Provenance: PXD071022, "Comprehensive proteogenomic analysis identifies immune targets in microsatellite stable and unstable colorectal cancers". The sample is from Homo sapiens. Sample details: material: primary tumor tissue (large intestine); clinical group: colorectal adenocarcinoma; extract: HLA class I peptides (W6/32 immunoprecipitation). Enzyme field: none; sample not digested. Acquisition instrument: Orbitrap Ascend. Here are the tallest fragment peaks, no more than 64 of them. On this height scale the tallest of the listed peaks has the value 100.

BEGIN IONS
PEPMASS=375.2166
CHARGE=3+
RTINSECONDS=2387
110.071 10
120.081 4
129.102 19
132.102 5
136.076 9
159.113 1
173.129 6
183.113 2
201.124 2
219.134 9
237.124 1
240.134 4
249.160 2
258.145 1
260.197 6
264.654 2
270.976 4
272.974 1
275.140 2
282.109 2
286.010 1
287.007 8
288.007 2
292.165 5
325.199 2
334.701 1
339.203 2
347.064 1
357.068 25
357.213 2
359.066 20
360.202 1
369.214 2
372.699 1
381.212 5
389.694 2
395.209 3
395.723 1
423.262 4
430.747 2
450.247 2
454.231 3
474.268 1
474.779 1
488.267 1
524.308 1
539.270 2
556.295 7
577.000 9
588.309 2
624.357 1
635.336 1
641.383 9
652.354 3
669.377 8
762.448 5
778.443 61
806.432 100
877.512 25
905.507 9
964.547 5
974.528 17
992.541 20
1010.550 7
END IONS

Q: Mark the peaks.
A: 132.10 [y1 +L]; 219.13 [y2 +S]; 556.30 [b4]; 669.38 [b5 +L]; 806.43 [b6 +H]; 905.51 [b7 +V]; 992.54 [b8 +S]; 201.12 [y2-H2O]; 539.27 [b4-NH3]; 652.35 [b5-NH3]; 395.21 [b6-NH3++]; 974.53 [b8-H2O]; 641.38 [a5]; 778.44 [a6]; 877.51 [a7]; 964.55 [a8]; 369.21 [parent-H2O+++]; 110.07 [imm(H)]

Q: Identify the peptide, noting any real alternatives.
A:
1. RERNLHVSL [0.99]

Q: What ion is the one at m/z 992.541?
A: Peak at m/z 992.541, assigned b8: the first 8 residues (RERNLHVS), charge 1+.

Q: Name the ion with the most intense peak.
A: The m/z 806.432 peak is b6, meaning the first 6 residues (RERNLH), charge 1+.